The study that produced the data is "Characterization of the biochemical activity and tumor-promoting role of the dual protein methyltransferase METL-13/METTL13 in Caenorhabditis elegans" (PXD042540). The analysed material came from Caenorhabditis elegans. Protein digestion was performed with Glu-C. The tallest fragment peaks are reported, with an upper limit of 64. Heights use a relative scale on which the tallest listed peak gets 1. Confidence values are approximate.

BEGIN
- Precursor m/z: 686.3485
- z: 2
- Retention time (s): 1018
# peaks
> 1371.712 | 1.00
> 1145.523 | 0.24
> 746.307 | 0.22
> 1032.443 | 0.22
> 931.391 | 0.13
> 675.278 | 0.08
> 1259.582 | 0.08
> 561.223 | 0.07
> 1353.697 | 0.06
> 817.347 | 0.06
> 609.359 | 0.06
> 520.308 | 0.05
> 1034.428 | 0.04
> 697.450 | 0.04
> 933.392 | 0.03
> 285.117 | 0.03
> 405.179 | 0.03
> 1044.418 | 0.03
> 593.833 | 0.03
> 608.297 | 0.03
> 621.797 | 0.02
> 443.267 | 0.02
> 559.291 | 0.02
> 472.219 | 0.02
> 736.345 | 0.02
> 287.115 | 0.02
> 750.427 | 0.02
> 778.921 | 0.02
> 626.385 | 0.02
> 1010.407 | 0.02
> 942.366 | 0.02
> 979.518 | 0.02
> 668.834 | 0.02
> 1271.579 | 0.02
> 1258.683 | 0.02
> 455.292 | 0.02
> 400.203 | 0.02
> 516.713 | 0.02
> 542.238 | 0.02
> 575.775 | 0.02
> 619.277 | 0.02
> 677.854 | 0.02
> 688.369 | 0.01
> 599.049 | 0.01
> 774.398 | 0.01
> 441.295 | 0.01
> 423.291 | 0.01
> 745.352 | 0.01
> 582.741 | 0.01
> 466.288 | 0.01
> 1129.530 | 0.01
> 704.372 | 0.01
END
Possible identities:
1) ILLTNAANFEHE (99%)
Mods: none | Calculated monoisotopic mass: 1370.6830 Da | Error: -0.4 ppm | Backbone bonds with an ion: 8 of 11 | Source protein: CBS domain-containing protein (aakg-2, O02168) | Protein positions: 385-396 | Taxon: Caenorhabditis elegans | Observed mass: 1370.682 Da
Marked peaks: 285.117 y2 | 423.291 b4-H2O | 516.713 y9++ | 561.223 y4 | 609.359 b6-NH3 | 626.385 b6 | 675.278 y5 | 746.307 y6 | 817.347 y7 | 931.391 y8 | 1032.443 y9 | 1145.523 y10